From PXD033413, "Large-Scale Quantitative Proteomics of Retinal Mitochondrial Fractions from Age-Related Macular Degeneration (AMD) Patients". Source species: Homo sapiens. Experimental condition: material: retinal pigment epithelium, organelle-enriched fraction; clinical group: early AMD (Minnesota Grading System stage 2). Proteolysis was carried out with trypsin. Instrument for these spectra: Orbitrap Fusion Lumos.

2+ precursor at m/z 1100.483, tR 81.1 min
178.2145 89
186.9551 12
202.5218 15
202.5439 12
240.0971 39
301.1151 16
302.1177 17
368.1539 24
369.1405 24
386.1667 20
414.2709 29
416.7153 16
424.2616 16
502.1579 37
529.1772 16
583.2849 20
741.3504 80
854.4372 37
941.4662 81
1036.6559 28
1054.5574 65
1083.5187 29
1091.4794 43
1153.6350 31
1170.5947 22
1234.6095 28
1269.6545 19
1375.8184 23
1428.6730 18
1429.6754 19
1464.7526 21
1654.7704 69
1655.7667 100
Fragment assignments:
583.2849	y5+
741.3504	y7+ +GT
854.4372	y8+ +L
941.4662	y9+ +S
1054.5574	y10+ +L
1153.6350	y11+ +V
1428.6730	y13+ +C[Carbamidomethyl]D
1654.7704	y15+ +PE
386.1667	b3+ +QQE
240.0971	b2-NH3+
368.1539	b3-H2O+
369.1405	b3-NH3+
529.1772	b4-NH3+
1091.4794	parent-H2O++
502.1579	PEC[Carbamidomethyl]D internal
1429.6754	y13+ isotope
1655.7667	y15+ isotope
Peptide: QQEC[Carbamidomethyl]PEC[Carbamidomethyl]DVLSLGTYSASR
Confidence: 99%
Theoretical neutral mass: 2198.9572 Da | Bond coverage: 9 of 18 | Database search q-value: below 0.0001 | Measured neutral mass: 2198.951 Da | Stretches of unproven order: Q1-E3, P5-E6, C7-D8, G13-T14, Y15-R19